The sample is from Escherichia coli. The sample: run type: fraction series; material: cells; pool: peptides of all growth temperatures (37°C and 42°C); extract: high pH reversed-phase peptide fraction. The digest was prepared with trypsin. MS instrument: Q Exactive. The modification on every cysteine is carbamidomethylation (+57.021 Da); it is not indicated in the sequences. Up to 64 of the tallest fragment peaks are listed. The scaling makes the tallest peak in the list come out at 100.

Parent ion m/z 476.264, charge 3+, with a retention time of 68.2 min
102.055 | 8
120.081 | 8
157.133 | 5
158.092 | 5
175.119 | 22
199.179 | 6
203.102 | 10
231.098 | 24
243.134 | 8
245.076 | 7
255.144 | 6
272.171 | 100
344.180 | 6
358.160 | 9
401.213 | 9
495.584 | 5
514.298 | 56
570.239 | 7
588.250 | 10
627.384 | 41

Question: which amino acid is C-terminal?
Arginine (R).

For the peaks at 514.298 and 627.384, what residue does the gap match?
The interval measures 113.086 and matches leucine or isoleucine (L/I), residue mass 113.084.

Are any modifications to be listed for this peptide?
No modification to report.

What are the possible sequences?
1. TEIEDVLILEPR, probability 99%

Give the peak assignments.
m/z 102.055: E immonium
m/z 158.092: y1-NH3
m/z 175.119: y1
m/z 203.102: a2
m/z 231.098: b2
m/z 243.134: int(EI)
m/z 245.076: int(ED)
m/z 255.144: y2-NH3
m/z 272.171: y2
m/z 344.180: b3
m/z 358.160: int(IED)
m/z 401.213: y3
m/z 514.298: y4
m/z 570.239: b5-H2O
m/z 588.250: b5
m/z 627.384: y5

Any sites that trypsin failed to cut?
No, none.